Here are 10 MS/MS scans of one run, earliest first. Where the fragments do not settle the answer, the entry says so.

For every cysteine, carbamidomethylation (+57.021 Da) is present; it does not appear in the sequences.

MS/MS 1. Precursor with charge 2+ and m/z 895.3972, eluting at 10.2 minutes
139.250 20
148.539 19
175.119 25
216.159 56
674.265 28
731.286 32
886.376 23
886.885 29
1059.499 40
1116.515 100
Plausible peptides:
  FTCQHGPAECQGNKR [toss-up, 60%]
What each peak is:
175.119  y1
674.265  b5
731.286  b6
886.376  precursor-H2O^2
886.885  precursor-NH3^2
1059.499  y9
1116.515  y10

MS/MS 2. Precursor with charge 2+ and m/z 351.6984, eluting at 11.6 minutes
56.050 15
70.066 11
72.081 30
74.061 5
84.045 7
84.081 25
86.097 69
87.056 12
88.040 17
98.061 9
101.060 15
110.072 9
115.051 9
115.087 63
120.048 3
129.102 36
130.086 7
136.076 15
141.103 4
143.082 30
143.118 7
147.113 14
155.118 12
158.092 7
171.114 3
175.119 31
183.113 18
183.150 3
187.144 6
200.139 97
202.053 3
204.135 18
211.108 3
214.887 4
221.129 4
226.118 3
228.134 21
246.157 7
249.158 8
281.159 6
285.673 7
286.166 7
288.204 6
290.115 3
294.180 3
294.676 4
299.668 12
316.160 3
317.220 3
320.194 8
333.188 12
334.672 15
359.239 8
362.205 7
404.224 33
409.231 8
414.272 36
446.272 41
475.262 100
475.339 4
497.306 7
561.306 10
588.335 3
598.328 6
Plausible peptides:
  NLAASAR [near certain, 99%]
Modified residues: none | Formula: C28H51N11O10
What each peak is:
86.097  imm. L/I
87.056  a1
158.092  y1-NH3
175.119  y1
200.139  a2
211.108  b2-NH3
228.134  b2
246.157  y2
281.159  b3-H2O
285.673  y6-H2O^2
286.166  y6-NH3^2
294.676  y6^2
316.160  y3-NH3
333.188  y3
404.224  y4
475.262  y5
Apparently also in the isolation window: AAM[Oxidation]PLGK, 2+, precursor 352.19. Ions: b2 143.082, y1 147.113, y2 204.135, b3 290.115, y3 317.220, y4 414.272, y5 561.306

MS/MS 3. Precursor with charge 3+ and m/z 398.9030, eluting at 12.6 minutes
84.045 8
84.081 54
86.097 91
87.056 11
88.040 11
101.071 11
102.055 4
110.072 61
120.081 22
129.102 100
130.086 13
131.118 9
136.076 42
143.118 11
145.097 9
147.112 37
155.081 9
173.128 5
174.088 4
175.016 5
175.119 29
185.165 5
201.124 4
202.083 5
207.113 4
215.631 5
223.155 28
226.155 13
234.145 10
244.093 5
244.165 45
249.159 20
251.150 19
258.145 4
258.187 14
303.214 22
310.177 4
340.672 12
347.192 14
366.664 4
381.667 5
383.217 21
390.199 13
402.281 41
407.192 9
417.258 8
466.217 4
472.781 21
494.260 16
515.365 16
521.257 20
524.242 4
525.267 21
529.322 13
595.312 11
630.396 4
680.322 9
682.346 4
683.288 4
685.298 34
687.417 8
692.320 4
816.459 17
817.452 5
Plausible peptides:
  HIKEGDIVKR [near certain, 99%]
Modified residues: none | Formula: C52H91N17O15
What each peak is:
84.045  imm. E-H2O
84.081  imm. K-NH3
86.097  imm. L/I
88.040  imm. D
102.055  imm. E
110.072  imm. H
175.119  y1
223.155  a2
251.150  b2
258.187  y4^2
303.214  y2
340.672  b6^2
402.281  y3
472.781  y8^2
515.365  y4
529.322  y9^2
630.396  y5
687.417  y6
816.459  y7

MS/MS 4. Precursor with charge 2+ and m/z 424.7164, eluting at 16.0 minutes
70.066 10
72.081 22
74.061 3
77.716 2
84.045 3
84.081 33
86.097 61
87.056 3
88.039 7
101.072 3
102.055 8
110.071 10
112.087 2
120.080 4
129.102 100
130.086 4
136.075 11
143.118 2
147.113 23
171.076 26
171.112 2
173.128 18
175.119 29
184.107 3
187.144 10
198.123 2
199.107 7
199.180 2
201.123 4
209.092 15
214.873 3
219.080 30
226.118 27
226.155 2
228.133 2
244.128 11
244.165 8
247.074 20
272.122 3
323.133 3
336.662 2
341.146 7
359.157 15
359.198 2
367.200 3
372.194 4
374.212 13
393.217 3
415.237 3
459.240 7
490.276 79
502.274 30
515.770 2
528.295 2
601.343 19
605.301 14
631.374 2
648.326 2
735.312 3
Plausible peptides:
  DKDPAFR [near certain, 98%]
Modified residues: none | Formula: C37H57N11O12
What each peak is:
70.066  imm. P
84.081  imm. K-NH3
88.039  a1
112.087  imm. R-NH3
120.080  imm. F
175.119  y1
226.118  b2-H2O
244.128  b2
341.146  b3-H2O
359.157  b3
367.200  y6^2
393.217  y3
490.276  y4
605.301  y5

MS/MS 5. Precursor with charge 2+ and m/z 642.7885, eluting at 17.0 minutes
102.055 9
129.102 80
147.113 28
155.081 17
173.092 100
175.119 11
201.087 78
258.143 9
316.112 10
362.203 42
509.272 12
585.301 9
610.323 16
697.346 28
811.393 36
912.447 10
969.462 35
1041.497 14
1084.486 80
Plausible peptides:
  AEDGTNSTFSQK [near certain, 99%]
Modified residues: none | Formula: C52H81N15O23
What each peak is:
102.055  imm. E
129.102  y1-H2O
147.113  y1
173.092  a2
201.087  b2
258.143  y2-NH3
316.112  b3
362.203  y3
509.272  y4
610.323  y5
697.346  y6
811.393  y7
912.447  y8
969.462  y9
1084.486  y10

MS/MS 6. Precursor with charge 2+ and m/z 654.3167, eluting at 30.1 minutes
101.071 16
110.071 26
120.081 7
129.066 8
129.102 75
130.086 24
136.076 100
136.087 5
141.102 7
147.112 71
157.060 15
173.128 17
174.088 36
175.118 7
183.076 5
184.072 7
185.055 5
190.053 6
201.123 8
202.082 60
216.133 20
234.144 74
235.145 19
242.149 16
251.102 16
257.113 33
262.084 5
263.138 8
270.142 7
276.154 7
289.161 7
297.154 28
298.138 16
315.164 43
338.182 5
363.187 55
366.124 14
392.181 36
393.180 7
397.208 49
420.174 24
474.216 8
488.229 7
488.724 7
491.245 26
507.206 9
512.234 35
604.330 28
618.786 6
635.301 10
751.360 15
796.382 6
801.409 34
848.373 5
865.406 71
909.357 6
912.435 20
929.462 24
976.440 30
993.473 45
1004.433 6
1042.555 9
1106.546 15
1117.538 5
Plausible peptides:
  NSLQNM[Oxidation]LQSEK [near certain, 99%]
Modified residues: oxidation on M6 | Formula: C52H90N16O21S
What each peak is:
101.071  imm. Q
129.102  y1-H2O
130.086  y1-NH3
147.112  y1
173.128  int SL-CO
174.088  a2
184.072  b2-H2O
185.055  b2-NH3
201.123  int SL
202.082  b2
242.149  int LQ
262.084  int NM[Oxidation]
276.154  y2
297.154  b3-H2O
298.138  b3-NH3
315.164  b3
363.187  y3
474.216  y4-NH3
488.229  y8-H2O^2
488.724  y8-NH3^2
491.245  y4
604.330  y5
751.360  y6
801.409  y7-CH4SO
848.373  y7-NH3
865.406  y7
929.462  y8-CH4SO
976.440  y8-NH3
993.473  y8
1042.555  y9-CH4SO
1106.546  y9

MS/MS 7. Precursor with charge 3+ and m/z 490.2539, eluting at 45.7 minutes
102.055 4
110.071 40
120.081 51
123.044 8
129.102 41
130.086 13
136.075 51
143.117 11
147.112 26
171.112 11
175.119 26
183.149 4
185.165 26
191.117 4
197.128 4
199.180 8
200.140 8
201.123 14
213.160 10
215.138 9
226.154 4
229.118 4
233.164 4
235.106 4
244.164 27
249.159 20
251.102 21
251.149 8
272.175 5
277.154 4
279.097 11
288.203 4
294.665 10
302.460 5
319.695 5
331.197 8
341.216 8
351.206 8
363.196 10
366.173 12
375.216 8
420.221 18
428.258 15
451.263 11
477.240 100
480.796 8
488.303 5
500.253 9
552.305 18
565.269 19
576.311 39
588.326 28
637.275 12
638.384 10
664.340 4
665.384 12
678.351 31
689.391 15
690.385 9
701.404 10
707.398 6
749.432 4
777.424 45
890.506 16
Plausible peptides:
  ILGGSYSDQKICK [very likely, 90%]
Modified residues: only the fixed ones | Formula: C63H105N17O21S
What each peak is:
129.102  y1-H2O
130.086  y1-NH3
136.075  imm. Y
147.112  y1
199.180  a2
341.216  b4
420.221  y3
428.258  b5
678.351  b7

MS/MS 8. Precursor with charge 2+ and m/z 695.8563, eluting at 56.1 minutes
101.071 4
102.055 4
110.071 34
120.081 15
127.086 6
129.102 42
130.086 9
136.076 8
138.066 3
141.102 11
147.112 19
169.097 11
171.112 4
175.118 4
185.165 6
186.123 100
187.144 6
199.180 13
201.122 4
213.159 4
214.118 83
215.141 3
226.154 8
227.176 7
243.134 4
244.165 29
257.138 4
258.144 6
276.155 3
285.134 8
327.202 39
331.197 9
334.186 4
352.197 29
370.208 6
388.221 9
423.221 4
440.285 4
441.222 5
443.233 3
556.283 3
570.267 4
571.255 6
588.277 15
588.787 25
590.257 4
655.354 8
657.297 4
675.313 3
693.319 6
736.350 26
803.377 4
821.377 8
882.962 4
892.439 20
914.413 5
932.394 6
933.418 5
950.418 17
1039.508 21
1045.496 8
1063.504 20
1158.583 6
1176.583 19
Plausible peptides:
  TLHFGVPSEFEK [near certain, 99%]
Modified residues: none | Formula: C65H95N15O19
What each peak is:
102.055  imm. E
110.071  imm. H
120.081  imm. F
129.102  y1-H2O
130.086  y1-NH3
147.112  y1
187.144  a2
215.141  b2
258.144  y2-H2O
276.155  y2
334.186  b3-H2O
352.197  b3
423.221  y3
441.222  int HFGV
556.283  b5
588.787  y10^2
655.354  b6
736.350  y6
892.439  y8
1039.508  y9

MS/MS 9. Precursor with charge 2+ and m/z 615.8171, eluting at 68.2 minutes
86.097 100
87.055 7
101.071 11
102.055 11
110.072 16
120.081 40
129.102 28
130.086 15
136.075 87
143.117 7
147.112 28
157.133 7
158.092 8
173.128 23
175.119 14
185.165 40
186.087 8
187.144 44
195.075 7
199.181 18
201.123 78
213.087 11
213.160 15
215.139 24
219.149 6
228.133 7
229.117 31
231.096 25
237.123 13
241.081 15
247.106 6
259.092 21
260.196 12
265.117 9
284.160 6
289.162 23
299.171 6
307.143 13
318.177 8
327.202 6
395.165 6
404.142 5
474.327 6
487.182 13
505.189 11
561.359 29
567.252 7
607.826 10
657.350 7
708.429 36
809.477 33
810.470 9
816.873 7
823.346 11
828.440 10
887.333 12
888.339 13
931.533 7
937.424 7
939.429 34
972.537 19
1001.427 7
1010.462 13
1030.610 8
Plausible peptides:
  EEYTFSTLIK [near certain, 99%]
Modified residues: none | Formula: C57H87N11O19
What each peak is:
86.097  imm. L/I
102.055  a1
120.081  imm. F
129.102  y1-H2O
130.086  y1-NH3
136.075  imm. Y
147.112  y1
187.144  int TL-CO
215.139  int TL
231.096  a2
237.123  int YT-CO
241.081  b2-H2O
247.106  int YT-H2O
259.092  b2
260.196  y2
265.117  int YT
404.142  b3-H2O
474.327  y4
505.189  b4-H2O
561.359  y5
708.429  y6
809.477  y7
972.537  y8

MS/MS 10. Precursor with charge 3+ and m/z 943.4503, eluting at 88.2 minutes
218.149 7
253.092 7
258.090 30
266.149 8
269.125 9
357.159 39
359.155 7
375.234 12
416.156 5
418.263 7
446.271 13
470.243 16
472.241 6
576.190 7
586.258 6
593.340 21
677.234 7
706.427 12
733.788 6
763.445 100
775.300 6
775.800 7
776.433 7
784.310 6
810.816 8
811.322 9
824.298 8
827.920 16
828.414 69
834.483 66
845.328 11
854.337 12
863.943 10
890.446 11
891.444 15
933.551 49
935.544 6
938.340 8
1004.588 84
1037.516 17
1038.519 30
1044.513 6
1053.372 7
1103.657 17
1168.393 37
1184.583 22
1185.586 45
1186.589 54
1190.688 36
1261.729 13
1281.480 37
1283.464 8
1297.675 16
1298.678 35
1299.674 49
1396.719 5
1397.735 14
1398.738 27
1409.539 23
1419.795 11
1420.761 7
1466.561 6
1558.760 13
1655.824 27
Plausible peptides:
  DHYCTFNDDIQGTASVAVAGLFASLR [near certain, 99%]
Modified residues: only the fixed ones | Formula: C123H186N34O41S
What each peak is:
253.092  b2
375.234  y3
416.156  b3
446.271  y4
576.190  b4
593.340  y5
677.234  b5
706.427  y6
733.788  b12^2
763.445  y7
775.300  b13-H2O^2
775.800  b13-NH3^2
784.310  b13^2
810.816  b14-H2O^2
811.322  b14-H2O^2+i
824.298  b6
834.483  y8
854.337  b15-H2O^2
933.551  y9
938.340  b7
1004.588  y10
1053.372  b8
1103.657  y11
1168.393  b9
1190.688  y12
1261.729  y13
1281.480  b10
1409.539  b11
1419.795  y15
1466.561  b12
Apparently also in the isolation window: SAAPCVLFFDELDSIAK, 2+, precursor 941.97. Ions: y2 218.149, y4 418.263, y8 890.446, y9 1037.516, y10 1184.583

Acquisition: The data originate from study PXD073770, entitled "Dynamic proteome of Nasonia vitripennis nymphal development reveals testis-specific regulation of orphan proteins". The specimen is from Nasonia vitripennis. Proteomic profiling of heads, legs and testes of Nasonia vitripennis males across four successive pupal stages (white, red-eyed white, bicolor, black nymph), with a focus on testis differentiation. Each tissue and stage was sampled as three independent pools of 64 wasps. Protease: trypsin. Measurements were performed with Q Exactive HF as the instrument.